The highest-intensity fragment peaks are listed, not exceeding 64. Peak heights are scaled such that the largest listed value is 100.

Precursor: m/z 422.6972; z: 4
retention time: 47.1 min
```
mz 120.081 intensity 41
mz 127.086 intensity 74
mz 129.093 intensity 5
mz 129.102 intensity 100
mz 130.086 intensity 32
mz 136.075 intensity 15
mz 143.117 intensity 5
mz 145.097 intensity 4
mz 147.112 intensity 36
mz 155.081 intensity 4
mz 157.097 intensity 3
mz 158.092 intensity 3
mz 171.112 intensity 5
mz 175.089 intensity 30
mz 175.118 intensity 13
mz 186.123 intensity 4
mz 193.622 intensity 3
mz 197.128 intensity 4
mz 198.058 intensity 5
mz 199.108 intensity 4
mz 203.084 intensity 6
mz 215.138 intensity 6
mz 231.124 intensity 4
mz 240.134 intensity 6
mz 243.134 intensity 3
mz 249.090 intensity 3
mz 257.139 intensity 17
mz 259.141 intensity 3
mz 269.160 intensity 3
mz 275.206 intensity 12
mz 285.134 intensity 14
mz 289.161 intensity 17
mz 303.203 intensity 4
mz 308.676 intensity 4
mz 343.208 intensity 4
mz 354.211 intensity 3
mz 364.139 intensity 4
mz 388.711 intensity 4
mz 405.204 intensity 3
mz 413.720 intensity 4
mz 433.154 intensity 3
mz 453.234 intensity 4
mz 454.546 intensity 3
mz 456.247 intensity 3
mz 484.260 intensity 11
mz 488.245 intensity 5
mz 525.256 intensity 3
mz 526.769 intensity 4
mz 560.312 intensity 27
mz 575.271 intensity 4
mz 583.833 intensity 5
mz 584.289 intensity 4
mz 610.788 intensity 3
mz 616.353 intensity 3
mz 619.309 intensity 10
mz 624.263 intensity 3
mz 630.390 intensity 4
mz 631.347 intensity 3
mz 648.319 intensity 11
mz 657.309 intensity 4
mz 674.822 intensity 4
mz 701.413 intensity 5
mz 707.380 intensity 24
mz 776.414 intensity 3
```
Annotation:
y1-H2O	129.102
immonium F	120.081
y1	147.112
y1-NH3	130.086
a2	175.089
y2	275.206
y5	648.319
y10 2+	619.309
b2	203.084
y9-NH3 2+	575.271
y7 2+	453.234
y6 2+	388.711
y8 2+	526.769
y3-H2O 2+	193.622
y10-NH3 2+	610.788
y6	776.414
b4-H2O	433.154
Suggested sequence: AMM[+15.9949]TANFEKDEEKK
Est. probability: 0.95
Lower-ranked matches: none
Formula: C70H114N18O26S2; Source protein: Uncharacterized protein (TRIADDRAFT_64073, B3S2F6); Protein positions: 103-116; Precursor neutral mass: 1686.760 Da; Order taken from the database: A1-M2, M3-T4, A5-N6, D10-E12

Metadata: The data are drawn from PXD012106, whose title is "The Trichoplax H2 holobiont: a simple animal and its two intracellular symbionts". The analysed material came from Trichoplax sp. H2. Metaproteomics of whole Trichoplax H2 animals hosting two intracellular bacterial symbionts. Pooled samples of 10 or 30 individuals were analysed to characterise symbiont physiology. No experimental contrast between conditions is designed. Digested with trypsin. Peptides were fragmented with HCD and the spectra were recorded on Q Exactive.